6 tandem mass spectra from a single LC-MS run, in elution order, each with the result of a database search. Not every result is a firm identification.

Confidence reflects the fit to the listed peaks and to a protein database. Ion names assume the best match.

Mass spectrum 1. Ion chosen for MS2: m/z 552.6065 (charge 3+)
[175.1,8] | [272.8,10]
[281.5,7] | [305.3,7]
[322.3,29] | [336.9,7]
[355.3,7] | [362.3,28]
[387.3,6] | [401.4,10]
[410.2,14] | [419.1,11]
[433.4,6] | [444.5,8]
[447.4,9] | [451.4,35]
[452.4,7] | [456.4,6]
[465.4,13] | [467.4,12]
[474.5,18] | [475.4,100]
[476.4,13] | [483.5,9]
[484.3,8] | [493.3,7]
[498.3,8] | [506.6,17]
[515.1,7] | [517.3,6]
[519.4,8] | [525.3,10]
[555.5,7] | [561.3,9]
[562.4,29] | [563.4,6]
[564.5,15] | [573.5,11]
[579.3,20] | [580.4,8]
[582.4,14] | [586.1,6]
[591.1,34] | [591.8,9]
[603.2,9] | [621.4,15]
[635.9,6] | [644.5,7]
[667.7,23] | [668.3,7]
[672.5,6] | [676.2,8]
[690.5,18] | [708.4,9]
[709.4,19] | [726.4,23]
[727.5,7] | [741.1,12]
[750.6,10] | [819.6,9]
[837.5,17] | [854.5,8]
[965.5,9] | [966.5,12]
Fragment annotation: no assignments
Possible sequences: none found

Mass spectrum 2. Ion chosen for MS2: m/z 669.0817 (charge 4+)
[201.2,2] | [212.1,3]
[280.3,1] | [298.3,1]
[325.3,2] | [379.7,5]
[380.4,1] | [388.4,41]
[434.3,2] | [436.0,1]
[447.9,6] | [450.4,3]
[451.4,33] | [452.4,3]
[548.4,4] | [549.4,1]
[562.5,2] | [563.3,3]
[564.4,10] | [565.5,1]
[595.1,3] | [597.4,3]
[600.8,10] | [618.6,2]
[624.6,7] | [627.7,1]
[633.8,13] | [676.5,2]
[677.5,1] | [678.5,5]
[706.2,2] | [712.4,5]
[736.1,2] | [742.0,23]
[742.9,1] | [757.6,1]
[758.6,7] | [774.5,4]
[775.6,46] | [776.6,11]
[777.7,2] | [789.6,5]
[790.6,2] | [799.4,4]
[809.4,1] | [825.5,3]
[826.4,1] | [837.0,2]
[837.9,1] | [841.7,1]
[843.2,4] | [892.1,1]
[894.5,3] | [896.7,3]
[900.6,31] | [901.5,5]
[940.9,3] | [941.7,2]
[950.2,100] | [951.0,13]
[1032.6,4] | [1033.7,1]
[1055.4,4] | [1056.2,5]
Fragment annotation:
451.4,y1
564.4,y2
678.5,y3
775.6,y4
388.4,y4 2+
597.4,b2
712.4,b3
825.5,b4
843.2,b11 2+
900.6,b12 2+
950.2,b13 2+
452.4,y1 isotope
565.5,y2 isotope
776.6,y4 isotope
826.4,b4 isotope
Possible sequences:
1. (itraq8)-YEDIC(cam)P(ox)STHNM(ox)DVPNIK(itraq8) | 0.40
2. (itraq8)-YEDIC(cam)PSTH(ox)NM(ox)DVPNIK(itraq8) | 0.15
3. (itraq8)-YEDIC(cam)P(ox)STH(ox)NMDVPNIK(itraq8) | 0.15
Too few site-determining ions to place the modification firmly.

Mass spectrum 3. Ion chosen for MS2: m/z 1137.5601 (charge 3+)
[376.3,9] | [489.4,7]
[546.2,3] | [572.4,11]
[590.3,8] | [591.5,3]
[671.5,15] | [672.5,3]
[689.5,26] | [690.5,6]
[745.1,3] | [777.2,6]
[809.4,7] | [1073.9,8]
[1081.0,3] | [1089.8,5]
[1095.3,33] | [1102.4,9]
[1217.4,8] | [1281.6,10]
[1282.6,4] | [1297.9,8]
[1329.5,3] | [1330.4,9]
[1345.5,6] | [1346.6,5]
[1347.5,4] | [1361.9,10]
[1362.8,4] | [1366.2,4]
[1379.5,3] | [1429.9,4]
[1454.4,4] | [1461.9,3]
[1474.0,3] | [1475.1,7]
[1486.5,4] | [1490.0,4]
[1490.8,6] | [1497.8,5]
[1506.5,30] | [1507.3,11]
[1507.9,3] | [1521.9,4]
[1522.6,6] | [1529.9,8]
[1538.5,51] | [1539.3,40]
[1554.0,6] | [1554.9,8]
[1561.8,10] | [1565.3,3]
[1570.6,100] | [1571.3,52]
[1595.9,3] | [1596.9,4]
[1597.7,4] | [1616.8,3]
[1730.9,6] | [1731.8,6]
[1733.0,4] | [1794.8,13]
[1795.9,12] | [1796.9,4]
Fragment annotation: no assignments
Possible sequences: not identified

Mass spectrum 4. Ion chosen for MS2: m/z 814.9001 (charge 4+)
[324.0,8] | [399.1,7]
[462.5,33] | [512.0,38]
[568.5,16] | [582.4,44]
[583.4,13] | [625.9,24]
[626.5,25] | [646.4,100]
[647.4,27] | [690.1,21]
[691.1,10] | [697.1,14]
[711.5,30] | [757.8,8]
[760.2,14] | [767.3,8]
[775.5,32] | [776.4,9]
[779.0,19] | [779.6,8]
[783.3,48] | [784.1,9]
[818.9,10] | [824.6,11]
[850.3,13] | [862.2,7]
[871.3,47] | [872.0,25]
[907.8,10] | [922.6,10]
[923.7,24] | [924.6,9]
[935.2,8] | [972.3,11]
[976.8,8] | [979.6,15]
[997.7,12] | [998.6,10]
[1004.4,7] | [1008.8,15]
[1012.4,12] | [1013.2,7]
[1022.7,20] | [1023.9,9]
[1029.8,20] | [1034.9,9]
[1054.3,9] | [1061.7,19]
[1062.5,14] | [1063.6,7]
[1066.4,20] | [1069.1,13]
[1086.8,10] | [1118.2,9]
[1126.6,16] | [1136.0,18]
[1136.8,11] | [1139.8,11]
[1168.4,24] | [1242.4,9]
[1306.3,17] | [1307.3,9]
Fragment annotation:
646.4,y5
775.5,y6
922.6,y7
979.6,y8
1004.4,y16 2+
1061.7,y17 2+
1118.2,y18 2+
824.6,b4
923.7,b5
462.5,b5 2+
1022.7,b6
512.0,b6 2+
568.5,b7 2+
625.9,b8 2+
1139.8,b16 2+
1168.4,b17 2+
1306.3,b19 2+
871.3,b19 3+
647.4,y5 isotope
776.4,y6 isotope
924.6,b5 isotope
1023.9,b6 isotope
Possible sequences:
1. (itraq8)-RVTYVVLDEADRMFDM(diox)GFEPQVM(ox)R | 0.20
2. (itraq8)-RVTYVVLDEADRM(diox)FDMGFEPQVM(ox)R | 0.15
Too few site-determining ions to place the modification firmly.

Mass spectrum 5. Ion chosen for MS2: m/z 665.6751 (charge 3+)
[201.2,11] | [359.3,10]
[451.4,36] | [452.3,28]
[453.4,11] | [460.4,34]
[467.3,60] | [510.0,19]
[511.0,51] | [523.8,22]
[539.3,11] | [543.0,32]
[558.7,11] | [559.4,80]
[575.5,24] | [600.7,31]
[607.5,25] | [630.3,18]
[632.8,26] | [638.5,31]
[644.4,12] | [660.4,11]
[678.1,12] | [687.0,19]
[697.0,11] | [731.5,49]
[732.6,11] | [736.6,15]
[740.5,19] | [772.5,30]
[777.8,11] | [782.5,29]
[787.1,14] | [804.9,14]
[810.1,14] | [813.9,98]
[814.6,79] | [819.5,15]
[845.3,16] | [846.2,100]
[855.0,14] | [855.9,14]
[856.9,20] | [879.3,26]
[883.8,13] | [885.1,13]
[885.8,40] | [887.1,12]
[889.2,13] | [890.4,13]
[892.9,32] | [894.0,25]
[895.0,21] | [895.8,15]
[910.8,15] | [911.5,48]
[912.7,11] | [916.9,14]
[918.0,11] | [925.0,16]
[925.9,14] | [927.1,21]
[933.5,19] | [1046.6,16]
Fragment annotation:
359.3,y3
460.4,y4
559.4,y5
660.4,y6
731.5,y7
607.5,y11 2+
772.5,y14 2+
539.3,b2
782.5,b4
933.5,b5
1046.6,b6
632.8,b8 2+
810.1,b12-H2O 2+
732.6,y7 isotope
Possible sequences:
1. (itraq8)-FSNEEIAM(ox)ATVTALR plus a sodium ion in place of a proton (+21.982 Da), site not determined | 0.90

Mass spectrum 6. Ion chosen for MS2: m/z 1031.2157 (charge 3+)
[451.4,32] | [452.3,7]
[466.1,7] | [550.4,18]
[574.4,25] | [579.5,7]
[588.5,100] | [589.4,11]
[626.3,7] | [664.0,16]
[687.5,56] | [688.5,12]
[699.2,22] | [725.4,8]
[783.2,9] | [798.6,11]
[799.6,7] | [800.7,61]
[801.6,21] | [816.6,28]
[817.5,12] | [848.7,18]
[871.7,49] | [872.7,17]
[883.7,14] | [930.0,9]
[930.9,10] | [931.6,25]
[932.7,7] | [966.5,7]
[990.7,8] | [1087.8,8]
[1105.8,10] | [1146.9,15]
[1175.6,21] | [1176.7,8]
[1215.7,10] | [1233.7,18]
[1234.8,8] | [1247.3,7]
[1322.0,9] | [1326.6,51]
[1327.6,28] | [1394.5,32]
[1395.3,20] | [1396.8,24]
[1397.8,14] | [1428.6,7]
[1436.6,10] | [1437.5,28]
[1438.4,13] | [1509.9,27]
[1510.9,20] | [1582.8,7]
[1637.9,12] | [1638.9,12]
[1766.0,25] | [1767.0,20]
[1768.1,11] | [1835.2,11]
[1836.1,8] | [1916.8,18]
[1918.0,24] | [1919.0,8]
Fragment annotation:
451.4,y1
550.4,y2
816.6,y4
931.6,y5
466.1,y5 2+
1175.6,y7
588.5,y7 2+
1326.6,y8
664.0,y8 2+
1582.8,y10
848.7,y11 2+
930.0,y12 2+
1146.9,y16 2+
574.4,b3
800.7,b5
871.7,b6
1105.8,b8
1233.7,b9
1396.8,b10
699.2,b10 2+
1509.9,b11
1637.9,b12
1766.0,b13
883.7,b13 2+
1436.6,y9-H2O
1087.8,b8-H2O
1215.7,b9-H2O
990.7,a7
687.5,b4 or y3
452.3,y1 isotope
801.6,b5 isotope
817.5,y4 isotope
872.7,b6 isotope
932.7,y5 isotope
1176.7,y7 isotope
1234.8,b9 isotope
1327.6,y8 isotope
1397.8,b10 isotope
1510.9,b11 isotope
1638.9,b12 isotope
1767.0,b13 isotope
Possible sequences:
1. (itraq8)-GLVLIAFSQYLQQC(triox)PFDEHVK(itraq8) | 0.90
Intensity explained: 76% | Bond coverage: 14 of 20 | Order taken from the database: G1-V3, F7-S8, P15-F16, E18-H19

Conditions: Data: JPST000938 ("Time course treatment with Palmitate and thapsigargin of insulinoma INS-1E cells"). The analysed material came from Rattus rattus. Recorded for this sample: material: INS-1E insulinoma cells; strain: INS-1E. The peptides come from proteins digested with trypsin. The spectra come from LTQ Orbitrap Velos, and fragmentation was by CID. Fragment m/z values are accurate only to about 0.5.